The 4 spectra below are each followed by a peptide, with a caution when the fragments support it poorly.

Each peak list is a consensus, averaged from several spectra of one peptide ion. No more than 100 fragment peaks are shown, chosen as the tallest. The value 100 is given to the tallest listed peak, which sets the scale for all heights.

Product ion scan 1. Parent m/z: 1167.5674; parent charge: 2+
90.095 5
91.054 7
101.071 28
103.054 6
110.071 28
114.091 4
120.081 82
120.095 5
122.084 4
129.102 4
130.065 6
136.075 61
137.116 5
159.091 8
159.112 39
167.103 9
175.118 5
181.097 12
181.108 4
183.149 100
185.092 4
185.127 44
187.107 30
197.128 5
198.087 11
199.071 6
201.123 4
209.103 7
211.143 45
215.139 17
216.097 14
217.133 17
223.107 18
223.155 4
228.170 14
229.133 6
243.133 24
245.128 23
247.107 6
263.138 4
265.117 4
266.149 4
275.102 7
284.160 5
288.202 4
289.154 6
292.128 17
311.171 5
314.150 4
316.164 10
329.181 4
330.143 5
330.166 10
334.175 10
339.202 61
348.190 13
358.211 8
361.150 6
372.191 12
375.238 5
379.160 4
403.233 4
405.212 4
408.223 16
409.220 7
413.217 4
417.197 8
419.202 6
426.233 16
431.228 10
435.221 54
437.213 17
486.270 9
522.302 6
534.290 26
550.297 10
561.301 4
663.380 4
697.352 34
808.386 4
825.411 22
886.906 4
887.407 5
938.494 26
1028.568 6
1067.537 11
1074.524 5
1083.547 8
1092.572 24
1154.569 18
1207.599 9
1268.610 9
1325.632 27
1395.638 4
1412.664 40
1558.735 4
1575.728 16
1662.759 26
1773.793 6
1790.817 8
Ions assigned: 185.127: y1 +R(+10.01), 348.190: y2 +Y, 435.221: y3 +S, 534.290: y4 +V, 697.352: y5 +Y, 825.411: y6 +Q, 938.494: y7 +L, 1067.537: y8 +E, 1154.569: y9 +S, 1268.610: y10 +N, 1325.632: y11 +G, 1412.664: y12 +S, 1575.728: y13 +Y, 1662.759: y14 +S, 1790.817: y15 +Q, 1074.524: y18^2 +FPI, 187.107: b2 +SV, 334.175: b3 +F, 431.228: b4 +P, 808.386: y6-NH3, 1395.638: y12-NH3, 1773.793: y15-NH3, 886.906: y15-H2O^2, 887.407: y15-NH3^2, 316.164: b3-H2O, 413.217: b4-H2O, 159.112: a2, 403.233: a4, 183.149: int(PI-CO), 198.087: int(QS-H2O), 211.143: int(PI), 215.139: int(EL-CO), 216.097: int(QS), 217.133: int(FP-CO), 243.133: int(EL), 245.128: int(FP), 263.138: int(YV), 292.128: int(QY), 311.171: int(IQS-H2O), 329.181: int(IQS), 330.166: int(SEL), 339.202: int(PIQ), 358.211: int(FPI), 361.150: int(QSY-H2O), 379.160: int(QSY), 405.212: int(LQY), 426.233: int(PIQS), 486.270: int(FPIQ), 101.071: Imm-Q, 120.081: Imm-F, 136.075: Imm-Y
Plausible peptides:
1. SVFPIQSYSGNSELQYVSYR(+10.01): 99%
Formula: C99[13C]6H154N22[15N]4O34; Matched intensity: 75%; Stretches of unproven order: S1-V2

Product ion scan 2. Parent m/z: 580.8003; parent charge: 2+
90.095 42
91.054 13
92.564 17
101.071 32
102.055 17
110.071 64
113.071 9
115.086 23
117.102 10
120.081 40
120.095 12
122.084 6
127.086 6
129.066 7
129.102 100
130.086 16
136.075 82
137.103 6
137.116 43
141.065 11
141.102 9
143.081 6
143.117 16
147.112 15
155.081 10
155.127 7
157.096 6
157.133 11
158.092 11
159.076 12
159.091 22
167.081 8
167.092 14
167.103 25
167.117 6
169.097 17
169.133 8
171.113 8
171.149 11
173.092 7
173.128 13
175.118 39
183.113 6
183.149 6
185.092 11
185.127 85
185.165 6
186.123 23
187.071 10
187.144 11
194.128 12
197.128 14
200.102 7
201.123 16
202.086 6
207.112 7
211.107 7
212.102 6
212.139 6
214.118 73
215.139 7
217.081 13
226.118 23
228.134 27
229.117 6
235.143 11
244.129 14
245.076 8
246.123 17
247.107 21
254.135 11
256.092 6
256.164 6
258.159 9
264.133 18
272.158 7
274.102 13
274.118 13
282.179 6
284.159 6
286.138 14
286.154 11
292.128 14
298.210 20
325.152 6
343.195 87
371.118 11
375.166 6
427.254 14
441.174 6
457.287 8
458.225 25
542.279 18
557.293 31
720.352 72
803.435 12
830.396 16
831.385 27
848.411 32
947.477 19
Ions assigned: 185.127: y1 +R(+10.01), 272.158: y2 +S, 343.195: y3 +A, 458.225: y4 +D, 557.293: y5 +V, 720.352: y6 +Y, 848.411: y7 +Q, 947.477: y8 +V, 214.118: b3 +GGV, 167.117: y1-H2O, 830.396: y7-H2O, 831.385: y7-NH3, 186.123: a3, 256.092: int(DAS-H2O), 256.164: int(GVV), 274.102: int(DAS), 286.138: int(VDA), 101.071: Imm-Q, 136.075: Imm-Y
Plausible peptides:
1. GGVVQYVDASR(+10.01): 99%
Formula: C43[13C]6H79N11[15N]4O17; Matched intensity: 36%; Stretches of unproven order: G1-V3

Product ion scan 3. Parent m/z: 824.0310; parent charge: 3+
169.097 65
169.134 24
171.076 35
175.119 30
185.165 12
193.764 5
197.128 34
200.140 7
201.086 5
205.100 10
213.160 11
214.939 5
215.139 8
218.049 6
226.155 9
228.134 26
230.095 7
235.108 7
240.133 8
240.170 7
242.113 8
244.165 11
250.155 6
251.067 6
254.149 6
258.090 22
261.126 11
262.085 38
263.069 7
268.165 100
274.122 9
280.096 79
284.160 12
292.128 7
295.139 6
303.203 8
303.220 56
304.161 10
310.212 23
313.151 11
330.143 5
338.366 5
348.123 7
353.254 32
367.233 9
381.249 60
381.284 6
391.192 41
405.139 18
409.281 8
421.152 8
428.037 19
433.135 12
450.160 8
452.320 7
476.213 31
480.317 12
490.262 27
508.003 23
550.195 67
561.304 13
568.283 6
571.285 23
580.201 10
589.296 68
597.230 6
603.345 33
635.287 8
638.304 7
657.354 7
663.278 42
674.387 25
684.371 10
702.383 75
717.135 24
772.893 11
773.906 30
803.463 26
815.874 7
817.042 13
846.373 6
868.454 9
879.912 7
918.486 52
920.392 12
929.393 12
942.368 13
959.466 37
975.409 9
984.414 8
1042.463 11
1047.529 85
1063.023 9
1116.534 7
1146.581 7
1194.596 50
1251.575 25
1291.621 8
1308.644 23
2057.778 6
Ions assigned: 175.119: y1 +R, 304.161: y2 +E, 391.192: y3 +S, 490.262: y4 +V, 603.345: y5 +L, 803.463: y7 +SI, 918.486: y8 +D, 1047.529: y9 +E, 1194.596: y10 +F, 1308.644: y11 +N, 1291.621: y11-NH3
Plausible peptides:
1. VAFM(+15.99)PWNGY(+79.97)NFEDSILVSER: 80%
2. VAFMPW(+15.99)NGY(+79.97)NFEDSILVSER: 15%
These differ only in where the modification sits.

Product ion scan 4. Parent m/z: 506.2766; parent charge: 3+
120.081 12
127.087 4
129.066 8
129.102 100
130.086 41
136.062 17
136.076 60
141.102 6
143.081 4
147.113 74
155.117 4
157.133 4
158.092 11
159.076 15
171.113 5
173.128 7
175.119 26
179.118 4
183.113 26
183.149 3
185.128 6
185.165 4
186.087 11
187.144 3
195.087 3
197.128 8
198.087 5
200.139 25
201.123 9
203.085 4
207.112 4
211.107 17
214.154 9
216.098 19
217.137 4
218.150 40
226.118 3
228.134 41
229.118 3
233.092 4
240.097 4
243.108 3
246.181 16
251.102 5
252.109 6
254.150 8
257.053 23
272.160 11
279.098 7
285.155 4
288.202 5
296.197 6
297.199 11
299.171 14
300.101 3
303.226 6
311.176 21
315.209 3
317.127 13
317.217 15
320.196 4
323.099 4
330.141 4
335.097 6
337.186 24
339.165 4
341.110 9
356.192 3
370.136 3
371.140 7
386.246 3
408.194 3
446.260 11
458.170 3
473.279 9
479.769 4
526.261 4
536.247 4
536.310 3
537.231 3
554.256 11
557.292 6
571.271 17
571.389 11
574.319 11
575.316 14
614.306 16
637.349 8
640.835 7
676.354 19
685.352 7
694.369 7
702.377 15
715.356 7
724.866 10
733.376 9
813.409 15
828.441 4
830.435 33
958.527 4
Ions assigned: 147.113: y1 +K, 218.150: y2 +A, 317.217: y3 +V, 446.260: y4 +E, 574.319: y5 +Q, 702.377: y6 +Q, 830.435: y7 +Q, 958.527: y8 +K, 479.769: y8^2, 536.310: y9^2 +L, 228.134: b2 +IN, 299.171: b3 +A, 129.102: y1-H2O, 130.086: y1-NH3, 201.123: y2-NH3, 557.292: y5-NH3, 685.352: y6-NH3, 813.409: y7-NH3, 211.107: b2-NH3, 200.139: a2
Plausible peptides:
1. INAM(+15.99)LKQQQEVAK: 99%
Formula: C64H113N19O21S; Matched intensity: 41%; Stretches of unproven order: I1-N2

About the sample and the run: The material is from Escherichia coli. The data were collected using HCD fragmentation.